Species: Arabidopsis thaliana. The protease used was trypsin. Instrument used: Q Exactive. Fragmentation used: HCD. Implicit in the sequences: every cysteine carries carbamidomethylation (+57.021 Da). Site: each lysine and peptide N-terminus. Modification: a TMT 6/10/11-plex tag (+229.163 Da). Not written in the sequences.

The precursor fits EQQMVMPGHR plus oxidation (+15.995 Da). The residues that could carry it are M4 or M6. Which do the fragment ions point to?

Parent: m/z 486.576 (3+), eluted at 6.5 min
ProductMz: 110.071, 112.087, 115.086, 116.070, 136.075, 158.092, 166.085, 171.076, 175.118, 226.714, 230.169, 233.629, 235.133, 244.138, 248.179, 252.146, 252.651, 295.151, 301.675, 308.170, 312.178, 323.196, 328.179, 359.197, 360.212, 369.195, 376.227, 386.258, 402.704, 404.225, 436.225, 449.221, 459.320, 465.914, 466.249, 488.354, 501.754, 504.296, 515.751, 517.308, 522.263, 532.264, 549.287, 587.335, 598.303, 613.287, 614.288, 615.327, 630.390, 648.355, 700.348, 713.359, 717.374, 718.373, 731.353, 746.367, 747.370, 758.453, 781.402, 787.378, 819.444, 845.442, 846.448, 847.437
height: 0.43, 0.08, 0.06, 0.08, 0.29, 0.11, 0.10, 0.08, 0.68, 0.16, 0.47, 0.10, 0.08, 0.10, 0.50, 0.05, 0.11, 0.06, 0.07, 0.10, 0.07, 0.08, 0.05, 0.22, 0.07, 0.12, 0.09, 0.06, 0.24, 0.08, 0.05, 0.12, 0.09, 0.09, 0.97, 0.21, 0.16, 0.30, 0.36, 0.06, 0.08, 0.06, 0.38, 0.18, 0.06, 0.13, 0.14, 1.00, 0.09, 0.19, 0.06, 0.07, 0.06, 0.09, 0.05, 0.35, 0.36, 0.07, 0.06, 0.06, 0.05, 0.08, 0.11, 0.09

M6 accounts for y(5) at 613.287, b(4) at 746.367 and b(5) at 845.442, which M4 cannot do. The modification is on M6: EQQMVM(+15.99)PGHR.

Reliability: 0.99
Interpreted peaks: y(1) at 175.118, y(2) at 312.178, y(3) at 369.195, y(4) at 466.249, y(4)++ at 233.629, y(5) at 613.287, b(3) at 615.327, b(4) at 746.367, b(5) at 845.442, y(1)-NH3 at 158.092, y(2)-NH3 at 295.151, y(4)-NH3 at 449.221, y(5)-CH4SO at 549.287, y(6)-CH4SO at 648.355, b(3)-NH3 at 598.303, a(3) at 587.335, a(4) at 718.373, immonium H at 110.071, immonium R-NH3 at 112.087, whole tag at 230.169